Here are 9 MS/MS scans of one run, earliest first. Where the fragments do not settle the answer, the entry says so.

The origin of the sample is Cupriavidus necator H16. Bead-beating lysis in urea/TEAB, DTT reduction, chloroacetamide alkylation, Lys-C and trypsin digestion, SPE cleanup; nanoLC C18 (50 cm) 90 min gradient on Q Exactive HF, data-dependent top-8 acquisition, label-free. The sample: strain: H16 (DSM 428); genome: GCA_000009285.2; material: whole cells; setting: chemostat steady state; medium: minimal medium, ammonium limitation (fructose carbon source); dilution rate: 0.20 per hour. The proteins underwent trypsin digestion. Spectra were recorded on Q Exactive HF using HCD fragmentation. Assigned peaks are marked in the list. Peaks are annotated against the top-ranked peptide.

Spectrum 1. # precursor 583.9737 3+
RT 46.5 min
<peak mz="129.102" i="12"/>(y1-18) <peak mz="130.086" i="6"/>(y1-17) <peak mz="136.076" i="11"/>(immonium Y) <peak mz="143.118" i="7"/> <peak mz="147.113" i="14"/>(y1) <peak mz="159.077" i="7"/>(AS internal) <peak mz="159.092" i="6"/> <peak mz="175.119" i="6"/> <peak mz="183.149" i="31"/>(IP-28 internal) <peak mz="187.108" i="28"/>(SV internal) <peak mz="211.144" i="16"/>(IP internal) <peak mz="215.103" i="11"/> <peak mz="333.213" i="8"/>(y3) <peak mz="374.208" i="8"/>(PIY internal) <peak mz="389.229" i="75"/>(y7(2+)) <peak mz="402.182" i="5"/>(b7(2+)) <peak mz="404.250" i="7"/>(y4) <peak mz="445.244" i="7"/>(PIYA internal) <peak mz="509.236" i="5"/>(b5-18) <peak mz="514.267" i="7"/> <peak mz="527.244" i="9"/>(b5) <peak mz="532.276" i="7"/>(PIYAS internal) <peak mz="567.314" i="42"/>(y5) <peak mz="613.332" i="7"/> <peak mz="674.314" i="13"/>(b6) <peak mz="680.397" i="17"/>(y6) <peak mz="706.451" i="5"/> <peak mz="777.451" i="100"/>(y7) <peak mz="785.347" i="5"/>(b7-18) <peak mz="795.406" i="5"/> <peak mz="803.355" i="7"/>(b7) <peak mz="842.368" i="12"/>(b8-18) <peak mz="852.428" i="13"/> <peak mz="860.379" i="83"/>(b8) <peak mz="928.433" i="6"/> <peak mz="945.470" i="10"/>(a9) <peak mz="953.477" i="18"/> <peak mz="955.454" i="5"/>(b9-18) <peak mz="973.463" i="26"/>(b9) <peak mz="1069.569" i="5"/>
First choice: (+26)-KAGEDFEGIPIYASVK (prob. 70%)
Measured neutral mass: 1748.899 Da

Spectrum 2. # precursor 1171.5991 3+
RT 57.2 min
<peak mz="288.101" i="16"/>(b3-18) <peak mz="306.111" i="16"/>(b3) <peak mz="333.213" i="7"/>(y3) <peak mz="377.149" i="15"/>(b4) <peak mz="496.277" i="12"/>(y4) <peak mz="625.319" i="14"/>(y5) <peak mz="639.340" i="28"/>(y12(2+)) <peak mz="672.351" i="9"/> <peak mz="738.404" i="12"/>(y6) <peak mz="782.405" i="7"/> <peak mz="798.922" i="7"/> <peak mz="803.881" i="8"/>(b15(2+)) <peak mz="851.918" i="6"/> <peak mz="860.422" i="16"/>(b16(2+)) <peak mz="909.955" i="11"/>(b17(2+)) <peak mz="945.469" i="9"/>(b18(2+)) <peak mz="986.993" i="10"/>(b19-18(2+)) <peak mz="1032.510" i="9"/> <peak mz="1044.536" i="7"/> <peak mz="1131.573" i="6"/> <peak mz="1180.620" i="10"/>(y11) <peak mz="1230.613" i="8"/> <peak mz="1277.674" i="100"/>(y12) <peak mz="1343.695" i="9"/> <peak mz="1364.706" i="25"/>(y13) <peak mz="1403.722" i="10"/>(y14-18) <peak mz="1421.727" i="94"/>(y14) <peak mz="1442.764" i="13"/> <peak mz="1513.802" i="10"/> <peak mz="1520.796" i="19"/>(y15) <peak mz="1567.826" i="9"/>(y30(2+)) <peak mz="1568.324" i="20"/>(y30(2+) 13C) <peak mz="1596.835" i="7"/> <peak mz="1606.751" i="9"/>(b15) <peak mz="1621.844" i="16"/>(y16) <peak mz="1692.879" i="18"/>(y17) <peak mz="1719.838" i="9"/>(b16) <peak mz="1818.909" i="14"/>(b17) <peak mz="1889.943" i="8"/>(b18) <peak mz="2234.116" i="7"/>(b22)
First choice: SSMAPTLVFDRESGQLVATVGSPGGSQIIEYVSK picked at isotope +2 (prob. 90%)
Modified residues: none
Elemental formula: C153H248N40O52S
Cleavages seen: 15 of 33
Protein match: Glutathione hydrolase proenzyme (ggt, Q0KCN2)
Protein positions: 504-537
Measured neutral mass: 3511.775 Da (M+2 peak)
Residues whose order the peaks leave open: S1-M3, P5-Q15, G24-I28, V32-K34

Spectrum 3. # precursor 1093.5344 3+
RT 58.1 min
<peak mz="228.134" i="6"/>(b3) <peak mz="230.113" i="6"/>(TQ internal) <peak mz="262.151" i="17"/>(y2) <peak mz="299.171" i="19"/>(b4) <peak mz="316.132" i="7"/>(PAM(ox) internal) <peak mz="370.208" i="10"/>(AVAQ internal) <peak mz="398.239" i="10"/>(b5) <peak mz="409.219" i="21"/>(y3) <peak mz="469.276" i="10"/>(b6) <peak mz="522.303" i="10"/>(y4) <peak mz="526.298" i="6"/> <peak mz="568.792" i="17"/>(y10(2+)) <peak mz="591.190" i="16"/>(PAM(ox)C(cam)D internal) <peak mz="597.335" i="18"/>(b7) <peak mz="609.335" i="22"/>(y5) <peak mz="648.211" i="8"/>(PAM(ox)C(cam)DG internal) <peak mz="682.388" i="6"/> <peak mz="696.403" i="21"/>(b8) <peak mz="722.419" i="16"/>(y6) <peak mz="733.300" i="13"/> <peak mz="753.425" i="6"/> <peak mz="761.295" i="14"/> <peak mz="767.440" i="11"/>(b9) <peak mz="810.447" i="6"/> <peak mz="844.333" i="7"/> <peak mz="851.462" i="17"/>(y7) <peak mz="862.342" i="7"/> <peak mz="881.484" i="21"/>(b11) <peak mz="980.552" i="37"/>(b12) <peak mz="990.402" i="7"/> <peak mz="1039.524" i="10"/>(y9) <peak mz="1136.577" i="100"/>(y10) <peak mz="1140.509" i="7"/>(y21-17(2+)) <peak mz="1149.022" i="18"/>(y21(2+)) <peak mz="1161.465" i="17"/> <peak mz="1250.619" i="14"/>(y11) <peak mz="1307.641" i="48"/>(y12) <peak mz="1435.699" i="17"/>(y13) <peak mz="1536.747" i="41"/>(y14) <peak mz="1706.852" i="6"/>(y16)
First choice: AVGAVAQVAGGVPAM(ox)C(cam)DGITQGNPGMELSLFSR picked at isotope +2 (prob. 99%)
Modified residues: oxidation on M15 and carbamidomethylation on C16
Elemental formula: C138H226N40O46S3
Cleavages seen: 22 of 32
Protein match: Phosphogluconate dehydratase (edd1, Q0KCF2)
Protein positions: 101-133
Measured neutral mass: 3277.581 Da (M+2 peak)
Residues whose order the peaks leave open: A1-G3, P13-D17, G18-I19, G25-M26, S32-R33

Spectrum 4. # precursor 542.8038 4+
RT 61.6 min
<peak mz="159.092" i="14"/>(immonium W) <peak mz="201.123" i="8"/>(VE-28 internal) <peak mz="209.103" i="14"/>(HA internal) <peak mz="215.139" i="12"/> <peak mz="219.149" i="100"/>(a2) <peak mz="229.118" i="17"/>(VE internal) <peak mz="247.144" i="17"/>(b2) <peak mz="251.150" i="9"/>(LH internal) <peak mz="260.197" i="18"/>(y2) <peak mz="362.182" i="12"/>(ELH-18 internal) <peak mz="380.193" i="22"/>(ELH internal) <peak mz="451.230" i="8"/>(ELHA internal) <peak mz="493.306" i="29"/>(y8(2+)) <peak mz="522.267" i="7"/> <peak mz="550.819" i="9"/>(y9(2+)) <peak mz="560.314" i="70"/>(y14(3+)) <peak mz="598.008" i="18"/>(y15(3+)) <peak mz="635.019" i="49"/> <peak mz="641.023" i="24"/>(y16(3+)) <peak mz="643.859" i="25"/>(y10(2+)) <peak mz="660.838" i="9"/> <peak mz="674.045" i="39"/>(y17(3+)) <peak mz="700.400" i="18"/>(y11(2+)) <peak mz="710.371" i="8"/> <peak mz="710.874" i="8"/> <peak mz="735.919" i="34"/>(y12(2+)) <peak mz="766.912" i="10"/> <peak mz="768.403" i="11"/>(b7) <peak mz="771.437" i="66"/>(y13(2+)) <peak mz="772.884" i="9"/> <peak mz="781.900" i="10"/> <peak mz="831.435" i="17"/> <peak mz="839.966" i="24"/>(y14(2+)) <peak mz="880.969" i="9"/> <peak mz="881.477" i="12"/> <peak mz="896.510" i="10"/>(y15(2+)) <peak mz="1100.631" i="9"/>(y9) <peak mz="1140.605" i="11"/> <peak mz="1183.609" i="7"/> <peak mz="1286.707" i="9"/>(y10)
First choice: FVELHAAIWDVLREEVLK picked at isotope +1 (prob. 99%)
Modified residues: none
Elemental formula: C102H159N25O27
Cleavages seen: 11 of 17
Protein match: ABC transporter ATP-binding protein (H16_A2382, Q0K944)
Protein positions: 244-261
Measured neutral mass: 2167.186 Da (M+1 peak)
Residues whose order the peaks leave open: V11-V16, L17-K18

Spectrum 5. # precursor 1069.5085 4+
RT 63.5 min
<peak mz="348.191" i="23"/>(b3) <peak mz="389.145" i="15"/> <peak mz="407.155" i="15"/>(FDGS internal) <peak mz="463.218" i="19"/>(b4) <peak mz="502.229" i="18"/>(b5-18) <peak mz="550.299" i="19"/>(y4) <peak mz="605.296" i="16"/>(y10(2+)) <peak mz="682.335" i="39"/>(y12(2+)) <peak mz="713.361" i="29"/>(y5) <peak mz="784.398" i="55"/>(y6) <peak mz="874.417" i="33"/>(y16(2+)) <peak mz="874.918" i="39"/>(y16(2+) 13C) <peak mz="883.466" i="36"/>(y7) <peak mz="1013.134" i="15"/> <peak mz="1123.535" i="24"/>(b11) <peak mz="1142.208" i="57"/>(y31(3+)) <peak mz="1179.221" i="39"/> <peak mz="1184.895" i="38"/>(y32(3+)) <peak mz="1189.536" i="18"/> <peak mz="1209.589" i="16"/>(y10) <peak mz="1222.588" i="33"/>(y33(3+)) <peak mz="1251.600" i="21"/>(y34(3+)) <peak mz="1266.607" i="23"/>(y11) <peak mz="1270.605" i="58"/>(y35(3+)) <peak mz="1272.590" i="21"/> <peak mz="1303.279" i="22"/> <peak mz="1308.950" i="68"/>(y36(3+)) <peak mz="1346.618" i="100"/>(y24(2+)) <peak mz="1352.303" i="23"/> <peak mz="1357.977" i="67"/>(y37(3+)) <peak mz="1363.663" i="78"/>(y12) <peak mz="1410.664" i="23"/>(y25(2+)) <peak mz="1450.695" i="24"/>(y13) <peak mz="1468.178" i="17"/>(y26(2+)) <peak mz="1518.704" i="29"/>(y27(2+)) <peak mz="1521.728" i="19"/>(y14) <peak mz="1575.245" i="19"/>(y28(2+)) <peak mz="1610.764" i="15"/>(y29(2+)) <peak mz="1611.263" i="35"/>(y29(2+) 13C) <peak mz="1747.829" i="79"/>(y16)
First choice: SLFDGSLQGFALTDKPAFC(cam)FQGHPEASPGPNDVAYLFDR picked at isotope +3 (prob. 95%)
Modified residues: carbamidomethylation on C19
Elemental formula: C194H279N49O59S
Cleavages seen: 23 of 38
Protein match: Carbamoyl phosphate synthase small chain (carA, Q0K8X8)
Protein positions: 330-368
Measured neutral mass: 4274.005 Da (M+3 peak)
Residues whose order the peaks leave open: S1-L2, G9-F10, P16-H23, P24-E25, P30-D32, L36-R39

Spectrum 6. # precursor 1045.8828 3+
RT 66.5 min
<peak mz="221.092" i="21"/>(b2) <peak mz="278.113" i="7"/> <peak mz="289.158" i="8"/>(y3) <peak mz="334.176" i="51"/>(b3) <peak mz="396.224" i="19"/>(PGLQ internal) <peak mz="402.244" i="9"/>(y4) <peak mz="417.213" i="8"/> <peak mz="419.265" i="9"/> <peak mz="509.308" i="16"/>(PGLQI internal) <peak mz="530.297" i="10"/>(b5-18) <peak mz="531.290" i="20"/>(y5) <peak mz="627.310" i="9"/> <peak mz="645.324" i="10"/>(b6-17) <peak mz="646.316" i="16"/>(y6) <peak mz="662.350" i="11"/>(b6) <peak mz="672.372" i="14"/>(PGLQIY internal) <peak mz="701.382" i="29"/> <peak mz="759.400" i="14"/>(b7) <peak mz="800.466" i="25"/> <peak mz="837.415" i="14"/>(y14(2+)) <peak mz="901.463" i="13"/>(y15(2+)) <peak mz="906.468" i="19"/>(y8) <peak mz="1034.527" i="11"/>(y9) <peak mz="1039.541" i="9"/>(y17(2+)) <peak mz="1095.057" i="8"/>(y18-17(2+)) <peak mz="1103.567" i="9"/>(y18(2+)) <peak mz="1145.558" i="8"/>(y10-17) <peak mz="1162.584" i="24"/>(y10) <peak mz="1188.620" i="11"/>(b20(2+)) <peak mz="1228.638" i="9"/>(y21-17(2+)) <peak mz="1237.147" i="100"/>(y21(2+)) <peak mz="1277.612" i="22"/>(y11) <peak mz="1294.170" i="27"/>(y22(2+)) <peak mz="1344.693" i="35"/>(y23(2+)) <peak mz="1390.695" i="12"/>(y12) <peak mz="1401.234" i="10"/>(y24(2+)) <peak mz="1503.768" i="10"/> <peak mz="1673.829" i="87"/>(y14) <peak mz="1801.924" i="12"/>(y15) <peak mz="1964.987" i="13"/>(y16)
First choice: YGLLTNPGLQIYKPWLDQQFIDELGGR picked at isotope +1 (prob. 99%)
Modified residues: none
Elemental formula: C146H220N36O41
Cleavages seen: 21 of 26
Protein match: Argininosuccinate synthase (argG, Q0JY61)
Protein positions: 143-169
Measured neutral mass: 3134.627 Da (M+1 peak)
Residues whose order the peaks leave open: Y1-G2, G8-L9, P14-W15, G25-R27

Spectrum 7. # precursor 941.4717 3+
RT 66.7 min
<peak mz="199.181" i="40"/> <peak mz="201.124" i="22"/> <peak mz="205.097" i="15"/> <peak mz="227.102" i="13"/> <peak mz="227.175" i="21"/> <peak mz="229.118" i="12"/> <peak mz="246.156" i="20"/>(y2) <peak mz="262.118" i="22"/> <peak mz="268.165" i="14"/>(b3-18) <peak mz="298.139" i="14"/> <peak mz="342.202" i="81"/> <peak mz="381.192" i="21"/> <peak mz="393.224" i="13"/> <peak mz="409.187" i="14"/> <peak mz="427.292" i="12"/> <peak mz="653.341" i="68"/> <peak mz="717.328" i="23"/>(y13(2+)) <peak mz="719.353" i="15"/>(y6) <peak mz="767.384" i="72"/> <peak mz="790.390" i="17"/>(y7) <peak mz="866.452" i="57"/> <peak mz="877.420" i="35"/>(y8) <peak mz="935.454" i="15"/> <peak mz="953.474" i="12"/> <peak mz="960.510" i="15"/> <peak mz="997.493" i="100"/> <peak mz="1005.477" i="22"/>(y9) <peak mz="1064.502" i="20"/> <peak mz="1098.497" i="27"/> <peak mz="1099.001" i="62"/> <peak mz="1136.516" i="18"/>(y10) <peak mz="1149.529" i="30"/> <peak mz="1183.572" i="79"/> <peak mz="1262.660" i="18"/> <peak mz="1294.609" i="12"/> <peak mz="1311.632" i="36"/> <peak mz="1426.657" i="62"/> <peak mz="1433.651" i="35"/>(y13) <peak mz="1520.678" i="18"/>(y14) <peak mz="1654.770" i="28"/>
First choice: ATLVALQTFGNALSPEAMQSAMENVAR picked at isotope +2 (prob. 75%); or ATLVALQTFGN(deam)ALSPEAMQSAMENVAR picked at isotope +1 (prob. 10%)
Protein match: Hypothetical membrane associated protein (H16_A0141, Q0KFC8)
Protein positions: 78-104
Measured neutral mass: 2821.393 Da (M+2 peak)

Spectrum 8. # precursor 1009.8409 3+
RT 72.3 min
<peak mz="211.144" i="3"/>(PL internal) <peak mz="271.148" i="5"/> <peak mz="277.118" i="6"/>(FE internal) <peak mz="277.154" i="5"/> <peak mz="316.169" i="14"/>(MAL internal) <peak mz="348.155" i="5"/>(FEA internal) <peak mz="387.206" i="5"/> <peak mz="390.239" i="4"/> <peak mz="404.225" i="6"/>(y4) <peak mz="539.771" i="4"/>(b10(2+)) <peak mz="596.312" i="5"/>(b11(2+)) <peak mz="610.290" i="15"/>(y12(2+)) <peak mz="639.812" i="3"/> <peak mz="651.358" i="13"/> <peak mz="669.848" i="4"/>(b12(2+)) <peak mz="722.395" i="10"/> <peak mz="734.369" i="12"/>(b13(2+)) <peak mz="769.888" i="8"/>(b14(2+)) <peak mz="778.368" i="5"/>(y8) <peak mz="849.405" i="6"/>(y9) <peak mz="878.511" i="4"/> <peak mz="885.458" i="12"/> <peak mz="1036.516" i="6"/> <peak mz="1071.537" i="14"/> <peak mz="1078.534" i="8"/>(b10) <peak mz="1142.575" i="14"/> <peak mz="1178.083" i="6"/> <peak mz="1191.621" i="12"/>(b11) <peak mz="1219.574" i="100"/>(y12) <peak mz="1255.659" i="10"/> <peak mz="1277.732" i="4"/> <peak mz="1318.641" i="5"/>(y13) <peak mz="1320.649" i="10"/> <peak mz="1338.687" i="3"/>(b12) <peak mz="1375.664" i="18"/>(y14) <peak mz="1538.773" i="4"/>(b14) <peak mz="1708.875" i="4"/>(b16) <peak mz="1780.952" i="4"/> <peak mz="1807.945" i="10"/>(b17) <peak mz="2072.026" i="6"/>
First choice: LFN(deam)GRVTSMALFEALGVPLC(cam)ATTGDASAR picked at isotope +1 (prob. 90%)
Modified residues: deamidation on N3 and carbamidomethylation on C20
Elemental formula: C131H212N36O42S2
Cleavages seen: 11 of 28
Measured neutral mass: 3026.501 Da (M+1 peak)
Residues whose order the peaks leave open: L1-A10, P18-C20, T22-D25, A26-R29

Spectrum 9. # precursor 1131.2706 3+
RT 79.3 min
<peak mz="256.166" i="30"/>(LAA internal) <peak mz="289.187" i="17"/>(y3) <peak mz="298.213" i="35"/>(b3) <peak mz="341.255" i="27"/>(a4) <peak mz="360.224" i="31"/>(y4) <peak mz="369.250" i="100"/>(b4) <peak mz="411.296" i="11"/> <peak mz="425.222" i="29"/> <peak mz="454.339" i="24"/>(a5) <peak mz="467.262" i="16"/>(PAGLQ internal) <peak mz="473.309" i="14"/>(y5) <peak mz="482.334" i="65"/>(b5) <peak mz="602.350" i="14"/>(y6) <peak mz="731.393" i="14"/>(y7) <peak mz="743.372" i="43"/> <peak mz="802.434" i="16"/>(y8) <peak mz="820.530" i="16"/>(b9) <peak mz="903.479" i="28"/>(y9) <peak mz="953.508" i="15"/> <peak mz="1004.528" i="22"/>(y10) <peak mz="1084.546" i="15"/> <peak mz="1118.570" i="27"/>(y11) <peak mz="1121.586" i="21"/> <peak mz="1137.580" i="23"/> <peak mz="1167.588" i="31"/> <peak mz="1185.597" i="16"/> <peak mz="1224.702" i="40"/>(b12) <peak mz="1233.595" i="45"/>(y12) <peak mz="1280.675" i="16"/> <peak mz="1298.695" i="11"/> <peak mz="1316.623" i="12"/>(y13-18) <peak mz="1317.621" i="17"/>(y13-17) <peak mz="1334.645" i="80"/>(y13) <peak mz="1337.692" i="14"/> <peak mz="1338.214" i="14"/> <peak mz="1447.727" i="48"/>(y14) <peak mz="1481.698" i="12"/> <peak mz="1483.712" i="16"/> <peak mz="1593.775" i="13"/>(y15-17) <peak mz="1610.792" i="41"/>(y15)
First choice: ILAALPAGLQFEPLMTLYLTDNTTAEEIAAAK picked at isotope +2 (prob. 99%)
Modified residues: none
Elemental formula: C154H249N35O48S
Cleavages seen: 18 of 31
Protein match: Dihydroorotase (pyrC, Q0KEE2)
Protein positions: 60-91
Measured neutral mass: 3390.790 Da (M+2 peak)
Residues whose order the peaks leave open: I1-A3, P6-L9, Q10-E12, P13-L17, A30-K32